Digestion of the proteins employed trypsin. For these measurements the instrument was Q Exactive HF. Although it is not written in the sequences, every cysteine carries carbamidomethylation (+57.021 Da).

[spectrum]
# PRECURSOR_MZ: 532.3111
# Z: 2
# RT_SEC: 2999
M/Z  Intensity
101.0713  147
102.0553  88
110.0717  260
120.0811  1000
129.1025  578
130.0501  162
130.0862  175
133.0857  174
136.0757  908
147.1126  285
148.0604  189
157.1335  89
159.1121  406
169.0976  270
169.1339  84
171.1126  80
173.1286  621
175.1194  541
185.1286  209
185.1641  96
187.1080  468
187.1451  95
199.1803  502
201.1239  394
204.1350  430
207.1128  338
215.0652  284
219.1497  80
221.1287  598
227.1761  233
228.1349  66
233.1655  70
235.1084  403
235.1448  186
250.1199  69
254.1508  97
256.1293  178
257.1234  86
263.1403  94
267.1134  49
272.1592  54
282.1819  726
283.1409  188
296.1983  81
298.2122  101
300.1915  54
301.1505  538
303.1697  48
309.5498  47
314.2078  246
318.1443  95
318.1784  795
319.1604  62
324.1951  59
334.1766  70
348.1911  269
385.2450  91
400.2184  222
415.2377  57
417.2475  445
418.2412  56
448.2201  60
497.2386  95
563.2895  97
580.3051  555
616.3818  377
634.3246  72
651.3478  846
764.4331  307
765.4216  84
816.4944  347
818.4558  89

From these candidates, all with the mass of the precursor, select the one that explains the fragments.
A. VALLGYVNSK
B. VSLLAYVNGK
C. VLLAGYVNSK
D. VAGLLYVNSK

B, peptide VSLLAYVNGK.

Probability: 99%
Marked peaks: 147.11: y1 | 204.14: y2 | 318.18: y3 | 417.25: y4 | 580.31: y5 | 651.35: y6 | 764.43: y7 | 187.11: b2 | 300.19: b3 | 129.10: y1-H2O | 130.09: y1-NH3 | 301.15: y3-NH3 | 400.22: y4-NH3 | 563.29: y5-NH3 | 634.32: y6-NH3 | 169.10: b2-H2O | 282.18: b3-H2O | 159.11: a2 | 157.13: int(LA-CO) | 173.13: int(SL-CO) | 185.13: int(LA) | 199.18: int(LL-CO) | 201.12: int(SL) | 207.11: int(AY-CO) | 227.18: int(LL) | 235.11: int(AY) | 235.14: int(YV-CO) | 263.14: int(YV) | 296.20: int(SLL-H2O) | 298.21: int(LLA) | 314.21: int(SLL) | 334.18: int(AYV) | 348.19: int(LAY) | 385.25: int(SLLA) | 448.22: int(AYVN) | 136.08: imm(Y)